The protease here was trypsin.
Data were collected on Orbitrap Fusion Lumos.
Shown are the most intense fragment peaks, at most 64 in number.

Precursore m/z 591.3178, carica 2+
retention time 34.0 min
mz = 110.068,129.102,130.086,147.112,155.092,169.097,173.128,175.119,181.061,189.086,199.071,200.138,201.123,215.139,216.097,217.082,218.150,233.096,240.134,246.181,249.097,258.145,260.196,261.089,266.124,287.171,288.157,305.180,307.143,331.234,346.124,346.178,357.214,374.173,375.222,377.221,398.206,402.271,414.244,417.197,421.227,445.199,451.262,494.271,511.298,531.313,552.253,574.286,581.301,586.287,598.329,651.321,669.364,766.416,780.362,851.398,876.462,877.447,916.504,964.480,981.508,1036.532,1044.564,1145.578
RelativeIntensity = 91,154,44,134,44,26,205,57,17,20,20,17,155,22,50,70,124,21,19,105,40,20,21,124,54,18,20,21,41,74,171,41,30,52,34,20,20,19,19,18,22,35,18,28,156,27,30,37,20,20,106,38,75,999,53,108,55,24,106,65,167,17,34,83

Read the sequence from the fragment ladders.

Precursor m/z 591.3178 at 2+ works out to 1180.621 Da neutral mass.

With water plus a proton (19.018) as the starting point, the y ladder from the C-terminus reads:
y1 147.112: +128.094 = K
y2 218.150: +71.038 = A
y3 331.234: +113.084 = L/I
y4 402.271: +71.037 = A
y5 531.313: +129.042 = E
y(n) 916.504: +385.191 = residues left unassigned
y(n) 1044.564: +128.060 = Q
Delta mass, final y ion to intact peptide (MH+): 137.06 = H

From a start of one proton (1.007), the b ions read from the N-terminal end:
b2 266.124: +265.117 = a gap (could be H + Q, in either order)
b(n) 552.253: +286.129 = residues left unassigned
b(n) 651.321: +99.068 = V
b(n) 780.362: +129.041 = E
b(n) 851.398: +71.036 = A
b(n) 964.480: +113.082 = L/I
From: last b ion; to: whole peptide (MH+ - H2O); difference: 199.14 = a gap (could be A + K, in either order)

That gives HQ<gap 286.129>VEALAK; these steps do not settle the rest. Read L as L or I.

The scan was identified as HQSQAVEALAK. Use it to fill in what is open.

286.129 = SQA (calculated 286.128)
The whole peptide comes to 1180.620 Da, against 1180.621 measured.

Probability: 99%
Fragment annotation: 147.112 = y1 | 218.150 = y2 | 331.234 = y3 | 402.271 = y4 | 531.313 = y5 | 916.504 = y9 | 1044.564 = y10 | 266.124 = b2 | 552.253 = b5 | 651.321 = b6 | 780.362 = b7 | 851.398 = b8 | 964.480 = b9 | 129.102 = y1-H2O | 130.086 = y1-NH3 | 200.138 = y2-H2O | 201.123 = y2-NH3 | 249.097 = b2-NH3 | 417.197 = b8-H2O^2